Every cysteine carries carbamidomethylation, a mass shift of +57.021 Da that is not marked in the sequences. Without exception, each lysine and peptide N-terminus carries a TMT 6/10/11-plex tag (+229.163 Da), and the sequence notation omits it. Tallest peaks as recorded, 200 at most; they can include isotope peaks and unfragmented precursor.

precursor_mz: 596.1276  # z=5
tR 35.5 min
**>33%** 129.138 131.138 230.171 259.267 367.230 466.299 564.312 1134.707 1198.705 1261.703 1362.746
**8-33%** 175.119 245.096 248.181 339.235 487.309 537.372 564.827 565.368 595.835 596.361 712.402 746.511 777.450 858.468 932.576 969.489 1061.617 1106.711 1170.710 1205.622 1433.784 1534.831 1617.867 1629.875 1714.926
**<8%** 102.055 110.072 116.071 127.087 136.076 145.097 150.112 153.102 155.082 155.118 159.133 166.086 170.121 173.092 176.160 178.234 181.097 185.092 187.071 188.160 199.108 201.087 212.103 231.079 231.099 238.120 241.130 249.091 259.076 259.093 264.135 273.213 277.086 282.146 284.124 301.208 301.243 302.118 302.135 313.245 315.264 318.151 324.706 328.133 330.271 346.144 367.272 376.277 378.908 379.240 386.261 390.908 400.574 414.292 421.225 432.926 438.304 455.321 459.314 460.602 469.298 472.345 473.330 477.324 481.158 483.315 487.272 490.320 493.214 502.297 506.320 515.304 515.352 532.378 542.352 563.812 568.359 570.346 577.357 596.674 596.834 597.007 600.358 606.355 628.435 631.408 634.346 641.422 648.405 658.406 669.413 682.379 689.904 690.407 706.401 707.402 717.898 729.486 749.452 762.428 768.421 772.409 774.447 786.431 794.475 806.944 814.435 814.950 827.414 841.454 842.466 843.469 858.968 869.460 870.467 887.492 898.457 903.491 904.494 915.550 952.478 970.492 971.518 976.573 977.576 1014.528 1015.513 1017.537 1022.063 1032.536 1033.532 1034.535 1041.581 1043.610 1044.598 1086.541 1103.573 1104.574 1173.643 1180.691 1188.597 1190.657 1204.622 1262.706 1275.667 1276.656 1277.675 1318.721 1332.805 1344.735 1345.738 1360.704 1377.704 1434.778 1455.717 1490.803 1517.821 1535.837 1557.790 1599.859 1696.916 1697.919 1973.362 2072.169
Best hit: HVVM[+15.9949]EKPM[+15.9949]TATAEEGETLKR - 99%
Chemical formula: C119[13C]12H221N30[15N]3O40S2
Calculated mass: 2975.6029 Da
Explained intensity: 60%
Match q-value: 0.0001
From protein: scyllo-inositol 2-dehydrogenase (NADP(+)) IolW (iolW, O32223)
Species: Bacillus subtilis
Precursor neutral mass: 2975.602 Da
Interpreted peaks: imm(E) 102.06, imm(H) 110.07, reporter ion 129.14, reporter ion 131.14, int TA-CO 145.10, int TA-H2O 155.08, int TA 173.09, y1 175.12, int EG 187.07, int AE 201.09, whole tag 230.17, int M[+15.9949]T-H2O 231.08, int ET 231.10, int PM[+15.9949] 245.10, int M[+15.9949]T 249.09, int M[+15.9949]E-H2O 259.08, int EE 259.09, int M[+15.9949]E 277.09, int TAE-H2O 284.12, int TAE 302.14, int PM[+15.9949]T-H2O 328.13, a1 339.24, int PM[+15.9949]T 346.14, b1 367.23, b5 2+ 421.23, a2 438.30, int KP 455.32, int EK-CO 459.31, b2 466.30, int EK-H2O 469.30, int EK 487.31, y2-NH3 515.35, y2 532.38, a3 537.37, b3 565.37, y3-NH3 628.44, int M[+15.9949]EK 634.35, b4-CH4SO 648.41, b4 712.40, y4-NH3 729.49, y4 746.51, b5-CH4SO 777.45, b5 841.45, b11 2+ 858.47, b11 2+ isotope 858.97, y6-NH3 915.55, y6 932.58, y7-H2O 1043.61, y7-NH3 1044.60, y7 1061.62, b6-CH4SO 1134.71, a6 1170.71, y8-NH3 1173.64, b6-H2O 1180.69, y8 1190.66, b6 1198.71, y9 1261.70, y9 isotope 1262.71, y10-H2O 1344.74, y10-H2O isotope 1345.74, y10 1362.75, y11 1433.78, y11 isotope 1434.78, y12 1534.83, y12 isotope 1535.84, y13-CH4SO 1617.87, b11-H2O 1697.92, y14-CH4SO 1714.93, y15-CH4SO 2072.17

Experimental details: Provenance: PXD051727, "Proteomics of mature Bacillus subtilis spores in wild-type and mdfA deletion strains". The sample was sourced from Bacillus subtilis PY79. Sample details: strain: PY79; material: mature spores; extract: high pH reversed-phase peptide fraction; fraction: 3. Protein cleavage by trypsin. The instrument in this experiment was Orbitrap Fusion.